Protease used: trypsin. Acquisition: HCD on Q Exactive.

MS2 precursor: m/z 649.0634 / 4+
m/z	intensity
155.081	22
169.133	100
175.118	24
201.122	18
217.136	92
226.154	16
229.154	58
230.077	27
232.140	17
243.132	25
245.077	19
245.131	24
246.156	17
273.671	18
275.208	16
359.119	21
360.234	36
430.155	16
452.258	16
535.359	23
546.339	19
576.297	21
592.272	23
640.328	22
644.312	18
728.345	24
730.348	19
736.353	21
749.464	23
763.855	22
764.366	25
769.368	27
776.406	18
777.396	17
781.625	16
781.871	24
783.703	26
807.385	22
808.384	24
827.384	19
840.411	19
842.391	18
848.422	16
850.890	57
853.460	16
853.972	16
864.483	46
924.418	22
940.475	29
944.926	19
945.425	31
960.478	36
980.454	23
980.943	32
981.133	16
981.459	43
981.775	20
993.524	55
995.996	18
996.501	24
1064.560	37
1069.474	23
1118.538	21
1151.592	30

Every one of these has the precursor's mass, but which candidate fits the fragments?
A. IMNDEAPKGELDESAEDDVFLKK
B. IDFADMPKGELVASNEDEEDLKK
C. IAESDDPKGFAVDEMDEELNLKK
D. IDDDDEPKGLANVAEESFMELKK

The answer is A.

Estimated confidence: 0.99
Fragment matches:
217.136  a2
993.524  y8
864.483  y7
1064.560  y9
960.478  y17^2
1151.592  y10
783.703  y21^3
245.131  b2
996.501  y18^2 13C
749.464  y6
535.359  y4
640.328  internal PKGELD
576.297  y10^2
359.119  internal NDE
827.384  y22^3
995.996  y18^2
275.208  y2
430.155  internal NDEA